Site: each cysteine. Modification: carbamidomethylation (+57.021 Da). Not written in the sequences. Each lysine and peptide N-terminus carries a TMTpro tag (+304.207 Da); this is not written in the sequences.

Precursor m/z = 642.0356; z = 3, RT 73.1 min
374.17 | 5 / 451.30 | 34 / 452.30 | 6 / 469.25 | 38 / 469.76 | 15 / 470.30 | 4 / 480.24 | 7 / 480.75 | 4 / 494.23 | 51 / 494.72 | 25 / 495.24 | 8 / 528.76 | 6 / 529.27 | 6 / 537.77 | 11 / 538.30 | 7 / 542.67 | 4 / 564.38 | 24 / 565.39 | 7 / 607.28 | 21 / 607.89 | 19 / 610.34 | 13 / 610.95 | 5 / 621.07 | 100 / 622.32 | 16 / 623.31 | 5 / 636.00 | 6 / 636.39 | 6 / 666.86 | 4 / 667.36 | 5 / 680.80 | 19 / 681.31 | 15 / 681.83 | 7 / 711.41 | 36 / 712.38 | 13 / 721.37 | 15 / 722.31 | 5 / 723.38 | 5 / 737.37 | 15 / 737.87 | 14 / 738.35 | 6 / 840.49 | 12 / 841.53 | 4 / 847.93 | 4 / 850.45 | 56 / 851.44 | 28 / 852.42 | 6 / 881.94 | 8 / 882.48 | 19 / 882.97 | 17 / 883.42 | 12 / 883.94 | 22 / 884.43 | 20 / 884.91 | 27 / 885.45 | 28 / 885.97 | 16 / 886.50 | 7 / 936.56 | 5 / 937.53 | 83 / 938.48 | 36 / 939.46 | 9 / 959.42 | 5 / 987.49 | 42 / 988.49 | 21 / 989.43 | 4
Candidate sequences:
#1 SMVVEHPEFLK | 99%
Chemical formula: C76[13C]14H144N16[15N]4O23S
Error: +3.4 ppm
Share of listed intensity explained: 53%
Bond coverage: 7 of 10
Peak annotations:
451.30,y1
452.30,y1 iso1
469.25,y5²⁺
494.23,b6²⁺
537.77,y6²⁺
542.67,b7²⁺
564.38,y2
565.39,y2 iso1
607.28,b8²⁺
680.80,b9²⁺
711.41,y3
712.38,y3 iso1
721.37,b4
722.31,b4 iso1
737.37,b10²⁺
840.49,y4
841.53,y4 iso1
850.45,b5
851.44,b5 iso1
937.53,y5
938.48,y5 iso1
987.49,b6
988.49,b6 iso1

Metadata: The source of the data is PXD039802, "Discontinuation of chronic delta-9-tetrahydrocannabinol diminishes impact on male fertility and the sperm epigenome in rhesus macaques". The specimen is from Macaca mulatta. Sample conditions: run type: fraction series; material: seminal fluid; mixed conditions: pre-THC, moderate THC, heavy THC and post-discontinuation samples plus pooled reference. Proteins were proteolysed with trypsin. Instrument | Orbitrap Fusion. Fragments were measured at unit resolution, so match them within 0.5 m/z.